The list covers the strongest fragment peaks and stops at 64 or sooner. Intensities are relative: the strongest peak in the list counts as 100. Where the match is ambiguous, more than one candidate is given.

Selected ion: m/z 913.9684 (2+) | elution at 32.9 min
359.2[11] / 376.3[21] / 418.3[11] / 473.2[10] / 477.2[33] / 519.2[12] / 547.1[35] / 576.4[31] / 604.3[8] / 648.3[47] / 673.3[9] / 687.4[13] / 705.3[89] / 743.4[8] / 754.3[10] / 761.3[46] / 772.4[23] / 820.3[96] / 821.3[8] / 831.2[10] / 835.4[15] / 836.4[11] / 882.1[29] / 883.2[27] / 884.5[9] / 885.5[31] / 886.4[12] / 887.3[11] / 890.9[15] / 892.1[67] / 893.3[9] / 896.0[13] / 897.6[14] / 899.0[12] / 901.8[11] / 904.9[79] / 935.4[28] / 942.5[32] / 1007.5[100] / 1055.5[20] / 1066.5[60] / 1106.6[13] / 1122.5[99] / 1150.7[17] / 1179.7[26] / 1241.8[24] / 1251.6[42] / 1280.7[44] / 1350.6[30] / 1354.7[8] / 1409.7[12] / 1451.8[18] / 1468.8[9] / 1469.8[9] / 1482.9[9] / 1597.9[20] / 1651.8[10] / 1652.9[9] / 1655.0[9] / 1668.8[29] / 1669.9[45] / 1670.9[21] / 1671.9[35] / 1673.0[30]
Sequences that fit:
1. (tmt)-GMETIMDDEVTK(tmt) (0.99)
Mods: a TMT 6/10/11-plex tag on the N-terminus and a TMT 6/10/11-plex tag on K12 | Chemical formula: C71[13C]8H133N15[15N]2O27S2 | Calculated monoisotopic mass: 1825.9207 Da | Precursor mass error: +0.8 ppm | Share of listed intensity explained: 59% | Bonds covered: 10 of 11 | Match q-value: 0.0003 | Protein: Glycerol-3-phosphate acyltransferase 4 (Gpat4, Q8K2C8) | Residues: 122-133 | Organism: Mus musculus | Measured neutral mass: 1825.922 Da
Marked peaks:
b7	1007.5
b8	1122.5
y5	820.3
y4	705.3
p-H2O^2	904.9
y7	1066.5
b4	648.3
b5	761.3
y9	1280.7
b9	1251.6
b3	547.1
y2	477.2
y3	576.4
b10	1350.6
y6	935.4
y8	1179.7
y1	376.3
b11	1451.8
y4-H2O	687.4
a3	519.2
y10	1409.7
b2	418.3
y1-NH3	359.2
b5-H2O	743.4
y5 iso1	821.3

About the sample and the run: Sampled organism(s): Mus musculus. Conditions of this sample: material: liver; strain: Collaborative Cross inbred strains (mixed); mixed: 10 Collaborative Cross mice of both sexes plus pooled reference channel. Digestion enzyme: trypsin. Acquired on Orbitrap Fusion Lumos with CID. MS2 resolution: low (0.5 m/z tolerance).